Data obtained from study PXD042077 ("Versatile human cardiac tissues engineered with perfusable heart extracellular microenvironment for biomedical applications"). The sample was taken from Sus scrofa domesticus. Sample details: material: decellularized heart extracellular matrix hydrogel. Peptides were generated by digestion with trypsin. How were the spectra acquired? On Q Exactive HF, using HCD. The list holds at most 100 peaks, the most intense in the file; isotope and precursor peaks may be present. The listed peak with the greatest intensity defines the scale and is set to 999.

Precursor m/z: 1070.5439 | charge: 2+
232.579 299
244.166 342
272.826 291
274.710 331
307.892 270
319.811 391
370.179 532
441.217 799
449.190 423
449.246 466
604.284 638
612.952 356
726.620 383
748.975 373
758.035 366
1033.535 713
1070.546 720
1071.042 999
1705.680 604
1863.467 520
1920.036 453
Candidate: C(pyrocam)LLAYFLDKGADELPYLR, 0.40; or something else, 0.60
Measured neutral mass: 2139.073 Da
Interpreted peaks: precursor++ isotope at 1071.042; b4+ at 441.217; precursor++ at 1070.546; y9+ at 1033.535; b5+ at 604.284; b3+ at 370.179